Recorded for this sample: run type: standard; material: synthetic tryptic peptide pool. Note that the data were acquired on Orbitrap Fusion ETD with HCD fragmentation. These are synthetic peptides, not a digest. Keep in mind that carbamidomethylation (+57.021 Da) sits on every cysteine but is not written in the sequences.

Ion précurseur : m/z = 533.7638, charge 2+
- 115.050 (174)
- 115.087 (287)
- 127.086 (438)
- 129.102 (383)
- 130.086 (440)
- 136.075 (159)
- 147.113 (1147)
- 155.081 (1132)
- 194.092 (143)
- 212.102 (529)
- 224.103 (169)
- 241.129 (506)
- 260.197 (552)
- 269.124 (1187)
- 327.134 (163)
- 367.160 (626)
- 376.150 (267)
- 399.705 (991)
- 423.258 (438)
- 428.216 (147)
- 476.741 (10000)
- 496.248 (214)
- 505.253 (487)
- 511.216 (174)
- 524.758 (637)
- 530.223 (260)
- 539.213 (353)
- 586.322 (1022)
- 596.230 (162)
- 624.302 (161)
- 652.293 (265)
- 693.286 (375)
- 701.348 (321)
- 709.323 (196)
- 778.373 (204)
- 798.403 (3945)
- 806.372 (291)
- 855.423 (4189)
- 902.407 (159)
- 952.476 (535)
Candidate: GGPGPDYYLK
Confidence in the match: 99%
Competing matches: none
Elemental formula: C50H71N11O15
Monoisotopic mass: 1065.5131 Da
Precursor error: -0.1 ppm
Cleavages seen: 9 of 9
Matched peaks:
147.113 → y1
260.197 → y2
423.258 → y3
586.322 → y4
701.348 → y5
798.403 → y6
399.705 → y6++
855.423 → y7
428.216 → y7++
952.476 → y8
476.741 → y8++
505.253 → y9++
115.050 → b2
212.102 → b3
269.124 → b4
129.102 → y1-H2O
130.086 → y1-NH3
496.248 → y9-H2O++
194.092 → b3-H2O
902.407 → b9-H2O
241.129 → a4
524.758 → precursor-H2O++
127.086 → int(GP-CO)
155.081 → int(GP)
327.134 → int(YY)
367.160 → int(PGPD)
376.150 → int(PDY)
530.223 → int(PGPDY)
539.213 → int(PDYY)
652.293 → int(PDYYL)
693.286 → int(PGPDYY)
136.075 → immonium Y